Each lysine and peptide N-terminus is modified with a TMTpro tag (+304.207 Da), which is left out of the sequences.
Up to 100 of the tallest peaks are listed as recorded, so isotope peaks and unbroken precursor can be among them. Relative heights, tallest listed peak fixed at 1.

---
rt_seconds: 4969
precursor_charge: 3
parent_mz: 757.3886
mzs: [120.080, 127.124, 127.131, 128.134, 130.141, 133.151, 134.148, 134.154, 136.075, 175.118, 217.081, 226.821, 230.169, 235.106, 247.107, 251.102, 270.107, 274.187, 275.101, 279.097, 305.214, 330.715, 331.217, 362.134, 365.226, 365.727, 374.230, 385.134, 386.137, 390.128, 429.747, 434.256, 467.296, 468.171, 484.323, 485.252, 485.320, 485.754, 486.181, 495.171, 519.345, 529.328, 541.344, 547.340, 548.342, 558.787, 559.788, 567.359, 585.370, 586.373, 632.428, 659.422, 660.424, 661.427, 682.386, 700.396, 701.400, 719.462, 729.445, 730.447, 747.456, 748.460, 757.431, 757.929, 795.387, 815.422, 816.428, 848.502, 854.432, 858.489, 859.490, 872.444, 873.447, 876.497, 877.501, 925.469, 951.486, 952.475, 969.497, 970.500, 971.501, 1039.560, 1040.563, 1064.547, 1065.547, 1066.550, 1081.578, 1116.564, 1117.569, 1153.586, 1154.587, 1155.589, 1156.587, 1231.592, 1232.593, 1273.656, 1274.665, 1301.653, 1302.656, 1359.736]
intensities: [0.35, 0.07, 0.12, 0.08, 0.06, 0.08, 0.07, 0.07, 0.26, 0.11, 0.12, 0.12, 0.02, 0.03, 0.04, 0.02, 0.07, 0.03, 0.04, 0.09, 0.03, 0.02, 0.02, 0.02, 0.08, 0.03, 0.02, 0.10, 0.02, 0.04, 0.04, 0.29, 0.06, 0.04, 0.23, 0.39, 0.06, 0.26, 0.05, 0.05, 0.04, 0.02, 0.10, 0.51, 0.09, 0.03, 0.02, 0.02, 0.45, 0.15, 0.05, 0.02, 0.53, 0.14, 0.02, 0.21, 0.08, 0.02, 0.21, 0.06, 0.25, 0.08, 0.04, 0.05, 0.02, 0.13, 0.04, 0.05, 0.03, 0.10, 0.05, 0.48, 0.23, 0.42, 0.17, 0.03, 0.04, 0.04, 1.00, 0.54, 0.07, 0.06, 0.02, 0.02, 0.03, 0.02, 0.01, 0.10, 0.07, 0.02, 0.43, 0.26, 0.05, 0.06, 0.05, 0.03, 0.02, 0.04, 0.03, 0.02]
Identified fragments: 175.118 y1 +R, 274.187 y2 +V, 484.323 y4 +PI, 585.370 y5 +T, 700.396 y6 +D, 815.422 y7 +D, 872.444 y8 +G, 969.497 y9 +P, 485.252 y9^2, 1116.564 y10 +F, 558.787 y10^2, 1231.592 y11 +D, 434.256 b1 +E, 547.340 b2 +L, 660.424 b3 +L, 747.456 b4 +S, 876.497 b5 +Q[+0.9840], 1039.560 b6 +Y, 1154.587 b7 +D, 1301.653 b8 +F, 467.296 y4-17, 567.359 y5-18, 682.386 y6-18, 854.432 y8-18, 951.486 y9-18, 952.475 y9-17, 529.328 b2-18, 729.445 b4-18, 858.489 b5-18, 519.345 a2, 632.428 a3, 719.462 a4, 848.502 a5, 1273.656 a8, 217.081 SQ[+0.9840] internal, 251.102 YD-28 internal, 270.107 PGD internal, 279.097 YD internal, 385.134 PGDD internal, 486.181 PGDDT internal, 495.171 SQ[+0.9840]YD internal, 120.080 immonium F, 136.075 immonium Y, 305.214 tag ion, 127.124 reporter, 127.131 reporter, 128.134 reporter, 130.141 reporter, 133.151 reporter, 134.148 reporter, 134.154 reporter, 386.137 PGDD internal M+1, 485.754 y9^2 M+1, 548.342 b2 M+1, 586.373 y5 M+1, 661.427 b3 M+1, 701.400 y6 M+1, 730.447 b4-18 M+1, 748.460 b4 M+1, 816.428 y7 M+1, 859.490 b5-18 M+1, 873.447 y8 M+1, 877.501 b5 M+1, 970.500 y9 M+1, 971.501 y9 M+2, 1040.563 b6 M+1, 1117.569 y10 M+1, 1155.589 b7 M+1, 1156.587 b7 M+2, 1232.593 y11 M+1, 1274.665 a8 M+1, 1302.656 b8 M+1
Match: ELLSQ[+0.9840]YDFPGDDTPIVR (confidence 0.99)
Elemental formula: C96[13C]7H157N21[15N]2O34
Share of listed intensity explained: 92%
Observed mass: 2269.144 Da
Order taken from the database: P14-I15

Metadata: The sample was digested using trypsin. Source instrument: Orbitrap Fusion Lumos.